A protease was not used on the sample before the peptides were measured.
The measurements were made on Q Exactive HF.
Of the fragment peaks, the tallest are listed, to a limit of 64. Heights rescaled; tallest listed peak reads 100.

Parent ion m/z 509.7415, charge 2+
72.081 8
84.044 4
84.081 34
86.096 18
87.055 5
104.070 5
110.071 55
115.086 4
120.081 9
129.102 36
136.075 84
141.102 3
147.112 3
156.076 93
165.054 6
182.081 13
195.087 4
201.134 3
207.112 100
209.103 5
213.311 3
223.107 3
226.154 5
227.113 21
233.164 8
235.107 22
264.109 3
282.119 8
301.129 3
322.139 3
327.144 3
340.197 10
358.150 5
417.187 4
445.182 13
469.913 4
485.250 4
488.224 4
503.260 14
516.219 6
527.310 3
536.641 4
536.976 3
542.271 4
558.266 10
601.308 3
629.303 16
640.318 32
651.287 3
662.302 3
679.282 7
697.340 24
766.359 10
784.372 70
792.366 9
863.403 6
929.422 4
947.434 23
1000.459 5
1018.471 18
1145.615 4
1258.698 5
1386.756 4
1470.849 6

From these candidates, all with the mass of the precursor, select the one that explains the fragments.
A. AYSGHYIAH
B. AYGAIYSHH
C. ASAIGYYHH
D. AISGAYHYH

A, sequence AYSGHYIAH.

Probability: 99%
Annotation: 86.10 -> immonium L/I; 110.07 -> immonium H; 136.08 -> immonium Y; 156.08 -> y1; 195.09 -> internal GH; 207.11 -> a2; 209.10 -> y2-H2O; 227.11 -> y2; 235.11 -> b2; 264.11 -> internal SGH-H2O; 282.12 -> internal SGH; 301.13 -> internal HY; 322.14 -> b3; 340.20 -> y3; 358.15 -> internal GHY; 445.18 -> internal YSGH; 485.25 -> y4-H2O; 488.22 -> a5; 503.26 -> y4; 516.22 -> b5; 640.32 -> y5; 651.29 -> a6; 679.28 -> b6; 697.34 -> y6; 766.36 -> y7-H2O; 784.37 -> y7; 792.37 -> b7; 863.40 -> b8; 929.42 -> y8-H2O; 947.43 -> y8; 1018.47 -> parent